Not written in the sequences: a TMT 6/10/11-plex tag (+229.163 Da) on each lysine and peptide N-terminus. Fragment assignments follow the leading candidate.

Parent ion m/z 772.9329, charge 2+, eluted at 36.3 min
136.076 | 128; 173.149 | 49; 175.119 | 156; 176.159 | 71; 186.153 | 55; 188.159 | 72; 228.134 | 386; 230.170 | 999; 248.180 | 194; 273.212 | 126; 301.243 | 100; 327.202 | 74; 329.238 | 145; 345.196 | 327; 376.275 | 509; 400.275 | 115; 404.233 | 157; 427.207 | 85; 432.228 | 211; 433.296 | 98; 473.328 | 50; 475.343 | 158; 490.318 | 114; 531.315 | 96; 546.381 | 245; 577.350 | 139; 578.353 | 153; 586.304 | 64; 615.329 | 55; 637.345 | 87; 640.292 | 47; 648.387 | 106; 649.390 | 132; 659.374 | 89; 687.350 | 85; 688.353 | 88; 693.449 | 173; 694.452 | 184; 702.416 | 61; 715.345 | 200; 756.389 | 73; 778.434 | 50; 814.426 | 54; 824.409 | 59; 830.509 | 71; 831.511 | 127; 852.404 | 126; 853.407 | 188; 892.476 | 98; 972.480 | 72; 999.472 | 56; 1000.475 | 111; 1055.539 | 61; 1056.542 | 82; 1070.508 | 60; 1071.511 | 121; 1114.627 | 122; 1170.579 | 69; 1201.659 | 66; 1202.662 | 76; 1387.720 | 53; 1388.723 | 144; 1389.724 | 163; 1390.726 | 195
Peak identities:
m/z 376.275: y1
m/z 475.343: y2
m/z 546.381: y3
m/z 693.449: y4
m/z 830.509: y5
m/z 345.196: b1
m/z 432.228: b2
m/z 586.304: b4
m/z 715.345: b5
m/z 852.404: b6
m/z 999.472: b7
m/z 1070.508: b8
m/z 404.233: a2
m/z 687.350: a5
m/z 824.409: a6
m/z 230.170: cleaved tag
Assignment: DSPGEHFAVK
Probability correct: 90%
Other candidates: n/a
PTMs: only the fixed ones; Calculated mass: 1543.8400 Da; Matched intensity: 40%; Observed mass: 1543.851 Da

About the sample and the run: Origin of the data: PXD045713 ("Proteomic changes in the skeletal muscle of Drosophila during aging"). Sample source (organism): Drosophila melanogaster. Sample conditions: run type: fraction series; strain: w1118; material: thorax (skeletal muscle), male; mixed conditions: age 1 week and 8 weeks; fraction: 11. The peptides result from digestion with trypsin. Fragmentation by HCD; spectra measured on Orbitrap Fusion.